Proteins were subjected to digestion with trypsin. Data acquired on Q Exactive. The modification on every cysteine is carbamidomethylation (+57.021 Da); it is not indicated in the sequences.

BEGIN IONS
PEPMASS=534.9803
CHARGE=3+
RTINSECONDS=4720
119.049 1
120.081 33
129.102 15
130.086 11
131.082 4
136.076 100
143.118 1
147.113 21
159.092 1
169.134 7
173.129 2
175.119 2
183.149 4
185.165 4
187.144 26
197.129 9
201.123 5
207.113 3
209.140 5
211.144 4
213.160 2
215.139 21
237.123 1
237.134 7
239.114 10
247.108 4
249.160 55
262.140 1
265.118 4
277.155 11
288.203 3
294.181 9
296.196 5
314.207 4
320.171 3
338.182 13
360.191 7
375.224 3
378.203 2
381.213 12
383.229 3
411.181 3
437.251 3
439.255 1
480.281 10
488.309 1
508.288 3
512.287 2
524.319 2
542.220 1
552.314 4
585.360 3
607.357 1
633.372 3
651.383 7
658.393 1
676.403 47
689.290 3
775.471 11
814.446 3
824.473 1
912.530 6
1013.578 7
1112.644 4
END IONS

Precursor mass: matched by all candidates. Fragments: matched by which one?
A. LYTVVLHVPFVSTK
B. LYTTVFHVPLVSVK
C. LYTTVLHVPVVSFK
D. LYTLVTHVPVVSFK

D (LYTLVTHVPVVSFK). Matches among the b and y ions: 3 for A, 3 for B, 9 for C and 11 for D.

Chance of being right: 0.99
Matched peaks:
147.11	y(1)
294.18	y(2)
381.21	y(3)
480.28	y(4)
676.40	y(6)
775.47	y(7)
912.53	y(8)
1013.58	y(9)
1112.64	y(10)
277.16	b(2)
378.20	b(3)
129.10	y(1)-H2O
130.09	y(1)-NH3
658.39	y(6)-H2O
360.19	b(3)-H2O
249.16	a(2)
169.13	int(VP-CO)
173.13	int(VT-CO)
185.17	int(LV-CO)
187.14	int(TL-CO)
197.13	int(VP)
201.12	int(VT)
209.14	int(HV-CO)
213.16	int(LV)
215.14	int(TL)
237.12	int(YT-CO)
237.13	int(HV)
239.11	int(TH)
247.11	int(YT-H2O)
265.12	int(YT)
296.20	int(VPV)
314.21	int(TLV)
320.17	int(VTH-H2O)
338.18	int(VTH)
383.23	int(PVVS)
437.25	int(VTHV)
120.08	Imm-F
136.08	Imm-Y
Probable second peptide in the scan: CLHMFLTDPIIDK, 3+, precursor 534.94. Ions: y(2) 262.14, y(3) 375.22, b(3) 411.18, y(4) 488.31, b(4) 542.22, y(5) 585.36, b(5) 689.29